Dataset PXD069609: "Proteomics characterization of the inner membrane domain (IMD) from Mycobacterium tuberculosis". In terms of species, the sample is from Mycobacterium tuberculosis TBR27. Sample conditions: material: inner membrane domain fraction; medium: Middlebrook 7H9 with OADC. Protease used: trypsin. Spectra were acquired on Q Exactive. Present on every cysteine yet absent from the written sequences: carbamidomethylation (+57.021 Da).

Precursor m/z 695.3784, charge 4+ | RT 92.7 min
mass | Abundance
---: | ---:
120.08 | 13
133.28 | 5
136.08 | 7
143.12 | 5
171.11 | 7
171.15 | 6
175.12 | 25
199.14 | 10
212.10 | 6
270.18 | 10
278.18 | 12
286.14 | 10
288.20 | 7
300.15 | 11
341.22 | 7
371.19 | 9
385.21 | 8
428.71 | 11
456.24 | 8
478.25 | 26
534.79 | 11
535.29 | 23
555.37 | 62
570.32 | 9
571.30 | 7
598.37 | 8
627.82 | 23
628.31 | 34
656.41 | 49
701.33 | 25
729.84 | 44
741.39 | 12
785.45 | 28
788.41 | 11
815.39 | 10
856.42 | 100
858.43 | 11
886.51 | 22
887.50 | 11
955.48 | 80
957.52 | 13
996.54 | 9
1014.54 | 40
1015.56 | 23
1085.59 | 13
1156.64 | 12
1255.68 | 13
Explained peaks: 175.12 y1, 288.20 y2, 555.37 y5, 278.18 y5^2+, 656.41 y6, 785.45 y7, 886.51 y8, 957.52 y9, 1014.54 y10, 1085.59 y11, 1156.64 y12, 1255.68 y13, 628.31 b6, 741.39 b7, 371.19 b7^2+, 856.42 b8, 428.71 b8^2+, 955.48 b9, 478.25 b9^2+, 534.79 b10^2+, 570.32 b11^2+, 627.82 b12^2+, 996.54 y10-H2O, 143.12 internal-AV-CO, 171.11 internal-AV, 171.15 internal-VV-CO, 199.14 internal-VV, 270.18 internal-AVV, 286.14 internal-DAV, 300.15 internal-LAD, 341.22 internal-VVAA, 385.21 internal-DAVV, 1015.56 y10 isotope
Candidates, best first:
* RPDGTTLDVLADAVVVAAGATETPGLLR 0.99
Modifications: none
Precursor mass error: -2.8 ppm
Matched intensity: 79%
Backbone bonds with an ion: 18 of 27
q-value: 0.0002
Protein's organism: Mycobacterium tuberculosis
Precursor neutral mass: 2777.484 Da